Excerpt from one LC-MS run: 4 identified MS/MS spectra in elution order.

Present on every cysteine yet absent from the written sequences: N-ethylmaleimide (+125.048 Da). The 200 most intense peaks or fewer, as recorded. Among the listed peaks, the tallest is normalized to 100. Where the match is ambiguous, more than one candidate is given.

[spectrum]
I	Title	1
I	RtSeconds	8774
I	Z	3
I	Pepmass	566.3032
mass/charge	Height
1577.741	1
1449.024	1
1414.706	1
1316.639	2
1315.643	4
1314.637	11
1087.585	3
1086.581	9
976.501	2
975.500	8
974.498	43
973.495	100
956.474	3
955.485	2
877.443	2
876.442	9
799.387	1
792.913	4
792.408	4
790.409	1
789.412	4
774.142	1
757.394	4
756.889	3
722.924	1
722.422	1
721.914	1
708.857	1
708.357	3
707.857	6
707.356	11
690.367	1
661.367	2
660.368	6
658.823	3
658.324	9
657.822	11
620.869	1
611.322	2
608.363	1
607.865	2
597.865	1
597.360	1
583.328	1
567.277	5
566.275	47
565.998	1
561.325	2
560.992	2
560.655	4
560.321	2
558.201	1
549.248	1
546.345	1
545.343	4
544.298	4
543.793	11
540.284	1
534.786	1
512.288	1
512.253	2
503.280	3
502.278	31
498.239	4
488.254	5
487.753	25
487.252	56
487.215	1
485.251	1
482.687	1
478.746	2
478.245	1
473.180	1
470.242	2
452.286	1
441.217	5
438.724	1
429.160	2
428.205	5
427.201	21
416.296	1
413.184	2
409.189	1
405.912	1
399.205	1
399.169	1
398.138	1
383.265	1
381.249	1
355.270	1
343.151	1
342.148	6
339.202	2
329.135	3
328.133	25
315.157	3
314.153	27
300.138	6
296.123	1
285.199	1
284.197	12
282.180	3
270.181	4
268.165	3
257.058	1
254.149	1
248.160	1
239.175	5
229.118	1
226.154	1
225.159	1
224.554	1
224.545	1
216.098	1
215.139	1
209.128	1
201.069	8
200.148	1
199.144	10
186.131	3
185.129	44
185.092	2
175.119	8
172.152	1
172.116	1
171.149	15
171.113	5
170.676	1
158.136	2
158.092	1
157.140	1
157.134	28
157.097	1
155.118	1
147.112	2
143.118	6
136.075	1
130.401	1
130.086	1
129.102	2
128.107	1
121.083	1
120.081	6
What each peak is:
143.118 internal AV-CO
157.097 internal PS-CO
157.134 a2
158.092 y1-NH3
158.136 a2+i
171.113 internal AV
171.149 internal VV-CO
172.116 internal AV+i
172.152 internal VV-CO+i
175.119 y1
185.092 internal PS
185.129 b2
186.131 b2+i
199.144 internal VV
200.148 internal VV+i
270.181 internal AVV
284.197 b3
285.199 b3+i
300.138 internal VC-CO
314.153 internal CI-CO
315.157 internal CI-CO+i
328.133 internal VC
329.135 internal VC+i
342.148 internal CI
343.151 internal CI+i
355.270 a4
383.265 b4
416.296 y3
427.201 internal VVC
428.205 internal VVC+i
429.160 internal PSED
438.724 y7²⁺
441.217 internal VCI
478.245 y8-H2O²⁺
487.252 y8²⁺
487.753 y8²⁺+i
488.254 y8²⁺+2i
498.239 internal AVVC
534.786 y9-H2O²⁺
540.284 internal VVCI
543.793 y9²⁺
544.298 y9²⁺+i
545.343 y4
546.345 y4+i
558.201 internal PSEDE
583.328 a5
611.322 b5
657.822 y10²⁺
658.324 y10²⁺+i
658.823 y10²⁺+2i
660.368 y5
661.367 y5+i
707.356 y11²⁺
707.857 y11²⁺+i
708.357 y11²⁺+2i
708.857 y11²⁺+3i
756.889 y12²⁺
757.394 y12²⁺+i
789.412 y6
790.409 y6+i
792.408 y13²⁺
792.913 y13²⁺+i
876.442 y7
877.443 y7+i
955.485 y8-H2O
956.474 y8-NH3
973.495 y8
974.498 y8+i
975.500 y8+2i
976.501 y8+3i
1086.581 y9
1087.585 y9+i
1314.637 y10
1315.643 y10+i
1316.639 y10+2i
ID: IAVVCIPSEDELKR
Conf.: 99%
Chemical formula: C74H125N19O24S | Cleavages seen: 12 of 13 | Residues the ladder does not order: L12-K13

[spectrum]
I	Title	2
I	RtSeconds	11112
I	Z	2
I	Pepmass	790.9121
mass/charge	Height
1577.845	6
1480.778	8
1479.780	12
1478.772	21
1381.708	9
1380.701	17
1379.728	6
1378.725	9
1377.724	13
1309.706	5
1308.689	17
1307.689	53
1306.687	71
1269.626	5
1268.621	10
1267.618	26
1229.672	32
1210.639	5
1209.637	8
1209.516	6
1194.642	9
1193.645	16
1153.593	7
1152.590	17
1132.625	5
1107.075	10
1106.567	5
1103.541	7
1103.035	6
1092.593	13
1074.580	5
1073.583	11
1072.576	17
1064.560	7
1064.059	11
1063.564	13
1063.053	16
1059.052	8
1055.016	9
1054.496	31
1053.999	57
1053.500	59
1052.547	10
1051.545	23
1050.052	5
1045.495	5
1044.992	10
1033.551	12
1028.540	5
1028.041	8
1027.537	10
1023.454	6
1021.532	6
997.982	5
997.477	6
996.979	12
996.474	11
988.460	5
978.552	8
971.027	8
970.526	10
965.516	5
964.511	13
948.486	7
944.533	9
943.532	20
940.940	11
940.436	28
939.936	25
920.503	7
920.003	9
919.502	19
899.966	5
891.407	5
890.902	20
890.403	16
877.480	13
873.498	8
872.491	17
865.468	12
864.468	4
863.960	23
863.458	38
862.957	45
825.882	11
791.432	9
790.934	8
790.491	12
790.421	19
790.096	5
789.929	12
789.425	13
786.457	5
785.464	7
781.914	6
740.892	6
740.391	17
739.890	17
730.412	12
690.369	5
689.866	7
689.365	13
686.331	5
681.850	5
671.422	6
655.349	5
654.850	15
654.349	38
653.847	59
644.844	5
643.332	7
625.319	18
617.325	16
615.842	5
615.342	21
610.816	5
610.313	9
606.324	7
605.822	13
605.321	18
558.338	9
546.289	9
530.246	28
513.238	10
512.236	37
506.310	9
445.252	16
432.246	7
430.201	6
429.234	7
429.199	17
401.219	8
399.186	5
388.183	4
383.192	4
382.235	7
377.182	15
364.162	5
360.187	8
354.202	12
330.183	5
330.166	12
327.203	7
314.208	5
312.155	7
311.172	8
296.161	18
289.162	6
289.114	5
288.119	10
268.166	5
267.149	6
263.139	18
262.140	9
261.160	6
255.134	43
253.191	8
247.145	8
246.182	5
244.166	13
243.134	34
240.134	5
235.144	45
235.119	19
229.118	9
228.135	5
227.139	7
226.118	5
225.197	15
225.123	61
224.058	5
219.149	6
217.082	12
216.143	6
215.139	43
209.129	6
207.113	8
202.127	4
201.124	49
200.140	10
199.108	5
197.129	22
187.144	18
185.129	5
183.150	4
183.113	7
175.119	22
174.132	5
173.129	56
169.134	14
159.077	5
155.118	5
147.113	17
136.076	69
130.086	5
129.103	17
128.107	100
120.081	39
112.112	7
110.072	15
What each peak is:
120.081 imm. F
129.103 y1-H2O
130.086 y1-NH3
147.113 y1
173.129 a2
174.132 a2+i
183.113 b2-H2O
201.124 b2
202.127 b2+i
262.140 y2
314.208 b3
429.234 b4
432.246 y4
546.289 y5
681.850 y13-H2O²⁺
686.331 b7-H2O
730.412 y7
781.914 precursor-H2O²⁺
877.480 y8
1051.545 y10
1052.547 y10+i
1152.590 y11
1153.593 y11+i
1267.618 y12
1268.621 y12+i
1269.626 y12+2i
1380.701 y13
1381.708 y13+i
ID: SILDTSSFIANAVDK
Conf.: 99%
Chemical formula: C69H113N17O25 | Cleavages seen: 10 of 14 | Residues the ladder does not order: S1-I2, I9-A10, A12-V13

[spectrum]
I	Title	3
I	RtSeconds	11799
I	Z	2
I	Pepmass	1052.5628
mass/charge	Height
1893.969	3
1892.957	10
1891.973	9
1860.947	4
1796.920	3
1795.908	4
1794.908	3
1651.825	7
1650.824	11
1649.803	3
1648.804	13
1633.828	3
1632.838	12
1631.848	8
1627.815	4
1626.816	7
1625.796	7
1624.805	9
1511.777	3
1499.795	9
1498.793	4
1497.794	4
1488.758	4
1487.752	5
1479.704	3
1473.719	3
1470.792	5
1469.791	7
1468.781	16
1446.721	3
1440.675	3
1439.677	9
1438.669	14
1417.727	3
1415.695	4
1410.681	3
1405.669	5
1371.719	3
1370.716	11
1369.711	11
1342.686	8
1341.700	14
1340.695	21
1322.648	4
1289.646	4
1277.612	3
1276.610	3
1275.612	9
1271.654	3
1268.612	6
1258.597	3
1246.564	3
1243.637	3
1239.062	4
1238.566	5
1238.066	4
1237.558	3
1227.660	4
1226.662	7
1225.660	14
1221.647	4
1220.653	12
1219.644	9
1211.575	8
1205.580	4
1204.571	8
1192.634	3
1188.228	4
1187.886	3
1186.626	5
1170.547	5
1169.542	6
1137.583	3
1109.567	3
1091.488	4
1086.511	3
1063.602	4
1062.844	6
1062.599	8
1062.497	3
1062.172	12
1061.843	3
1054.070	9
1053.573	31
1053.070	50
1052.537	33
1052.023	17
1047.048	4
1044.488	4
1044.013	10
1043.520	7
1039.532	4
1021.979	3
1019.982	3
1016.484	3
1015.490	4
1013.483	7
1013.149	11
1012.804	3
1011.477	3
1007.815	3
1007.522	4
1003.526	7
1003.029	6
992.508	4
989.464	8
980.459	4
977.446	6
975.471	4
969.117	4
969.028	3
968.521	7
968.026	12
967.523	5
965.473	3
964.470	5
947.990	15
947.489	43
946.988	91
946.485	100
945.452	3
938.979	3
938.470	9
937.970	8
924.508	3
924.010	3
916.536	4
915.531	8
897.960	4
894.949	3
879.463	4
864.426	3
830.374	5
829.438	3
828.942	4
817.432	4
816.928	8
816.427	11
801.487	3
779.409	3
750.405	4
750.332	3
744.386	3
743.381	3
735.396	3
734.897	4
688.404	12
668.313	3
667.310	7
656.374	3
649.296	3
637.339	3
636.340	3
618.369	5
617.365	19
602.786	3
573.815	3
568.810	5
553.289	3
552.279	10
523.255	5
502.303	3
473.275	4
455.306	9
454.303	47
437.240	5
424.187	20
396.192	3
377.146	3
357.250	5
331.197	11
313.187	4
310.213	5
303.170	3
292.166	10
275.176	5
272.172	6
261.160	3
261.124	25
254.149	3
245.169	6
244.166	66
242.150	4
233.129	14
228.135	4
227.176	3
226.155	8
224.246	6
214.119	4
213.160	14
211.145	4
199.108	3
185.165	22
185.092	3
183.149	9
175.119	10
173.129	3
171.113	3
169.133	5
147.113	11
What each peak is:
147.113 y1
183.149 internal LP-CO
185.165 a2
211.145 internal LP
213.160 b2
226.155 y2-H2O
228.135 internal NI
233.129 internal PY-CO
244.166 y2
245.169 y2+i
261.124 internal PY
292.166 internal YK
310.213 b3
357.250 y3
424.187 internal PYY
454.303 y4
455.306 y4+i
473.275 b4
552.279 internal PYYK
617.365 y5
618.369 y5+i
636.340 b5
667.310 internal PYYKD
668.313 internal PYYKD+i
688.404 y6
734.897 y12²⁺
735.396 y12²⁺+i
744.386 b12²⁺
801.487 y7
816.427 y13²⁺
816.928 y13²⁺+i
817.432 y13²⁺+2i
830.374 internal PYYKDY
879.463 b7
897.960 y14²⁺
915.531 y8
916.536 y8+i
937.970 y15-NH3²⁺
938.470 y15-NH3²⁺+i
938.979 y15-NH3²⁺+2i
946.485 y15²⁺
946.988 y15²⁺+i
947.489 y15²⁺+2i
947.990 y15²⁺+3i
1003.029 y16²⁺
1003.526 y16²⁺+i
1062.599 y9
1063.602 y9+i
1225.660 y10
1226.662 y10+i
1227.660 y10+2i
1340.695 y11
1341.700 y11+i
1468.781 y12
1469.791 y12+i
1470.792 y12+2i
1487.752 b12
1488.758 b12+i
1631.848 y13
1632.838 y13+i
1633.828 y13+2i
1650.824 b13
1651.825 b13+i
1794.908 y14
1795.908 y14+i
1796.920 y14+2i
1860.947 b15
1891.973 y15
ID: VLPYYKDYFNIAYPLPK
Conf.: 99%
Chemical formula: C106H150N20O25 | Cleavages seen: 16 of 16 | Residues the ladder does not order: none

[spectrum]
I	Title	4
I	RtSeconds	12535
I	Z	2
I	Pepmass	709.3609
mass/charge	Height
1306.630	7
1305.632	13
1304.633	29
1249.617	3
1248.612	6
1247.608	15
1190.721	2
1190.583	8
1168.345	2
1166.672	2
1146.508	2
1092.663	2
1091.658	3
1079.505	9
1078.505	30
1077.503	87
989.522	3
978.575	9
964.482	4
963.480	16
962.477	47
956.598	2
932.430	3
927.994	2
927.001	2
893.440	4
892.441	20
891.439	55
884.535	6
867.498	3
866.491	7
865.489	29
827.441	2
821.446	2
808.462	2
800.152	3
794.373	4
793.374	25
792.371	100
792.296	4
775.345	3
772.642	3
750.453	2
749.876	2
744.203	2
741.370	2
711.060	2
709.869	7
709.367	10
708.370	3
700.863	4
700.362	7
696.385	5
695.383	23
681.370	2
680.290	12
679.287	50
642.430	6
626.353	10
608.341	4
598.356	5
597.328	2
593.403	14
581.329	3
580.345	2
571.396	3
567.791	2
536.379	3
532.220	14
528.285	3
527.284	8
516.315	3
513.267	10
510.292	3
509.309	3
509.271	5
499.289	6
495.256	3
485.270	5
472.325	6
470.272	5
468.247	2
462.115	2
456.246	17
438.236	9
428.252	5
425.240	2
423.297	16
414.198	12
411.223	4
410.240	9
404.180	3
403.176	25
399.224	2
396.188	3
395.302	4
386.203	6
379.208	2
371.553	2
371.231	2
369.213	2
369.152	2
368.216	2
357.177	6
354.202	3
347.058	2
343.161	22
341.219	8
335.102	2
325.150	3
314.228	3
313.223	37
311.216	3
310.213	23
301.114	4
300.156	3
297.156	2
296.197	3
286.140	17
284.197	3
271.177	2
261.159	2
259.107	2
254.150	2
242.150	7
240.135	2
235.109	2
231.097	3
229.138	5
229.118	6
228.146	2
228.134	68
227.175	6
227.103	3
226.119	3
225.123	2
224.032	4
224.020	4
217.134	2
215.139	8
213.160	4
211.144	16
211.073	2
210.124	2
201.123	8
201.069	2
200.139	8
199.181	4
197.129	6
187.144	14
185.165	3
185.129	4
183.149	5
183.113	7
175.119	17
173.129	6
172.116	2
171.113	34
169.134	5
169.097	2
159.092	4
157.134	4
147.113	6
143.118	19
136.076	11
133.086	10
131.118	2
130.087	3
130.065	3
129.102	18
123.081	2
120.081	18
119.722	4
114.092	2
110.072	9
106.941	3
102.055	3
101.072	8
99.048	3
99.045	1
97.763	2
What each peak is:
102.055 imm. E
120.081 imm. F
143.118 a2
171.113 b2
172.116 b2+i
175.119 y1
185.165 internal VL-CO
200.139 a3
201.123 internal LD-CO
210.124 b3-H2O
213.160 internal VL
228.134 b3
229.118 internal LD
229.138 b3+i
261.159 internal LF
284.197 internal AVL
286.140 internal GLD
300.156 internal LDA
313.223 a4
314.228 a4+i
341.219 b4
343.161 internal GGLD
357.177 internal GLDA
399.224 internal LDAV
403.176 y2
404.180 y2+i
428.252 a5
438.236 b5-H2O
456.246 b5
499.289 a6
509.271 b6-H2O
527.284 b6
528.285 b6+i
532.220 y3
598.356 a7
608.341 b7-H2O
626.353 b7
679.287 y4
680.290 y4+i
700.362 precursor-H2O²⁺
700.863 precursor-H2O²⁺+i
775.345 y5-NH3
792.371 y5
793.374 y5+i
794.373 y5+2i
891.439 y6
892.441 y6+i
893.440 y6+2i
962.477 y7
963.480 y7+i
964.482 y7+2i
1077.503 y8
1078.505 y8+i
1079.505 y8+2i
1190.583 y9
1247.608 y10
1248.612 y10+i
1249.617 y10+2i
1304.633 y11
1305.632 y11+i
1306.630 y11+2i
ID: LGGLDAVLFECR
Conf.: 99%
Chemical formula: C63H100N16O19S | Cleavages seen: 11 of 11 | Residues the ladder does not order: none

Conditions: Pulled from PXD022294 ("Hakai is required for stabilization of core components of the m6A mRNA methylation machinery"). The sample was prepared from Drosophila melanogaster. Recorded for this sample: strain: S2R+; material: cells; genotype: control knockdown (lacZ dsRNA). Protease: trypsin. Data were collected with HCD fragmentation on Q Exactive Plus.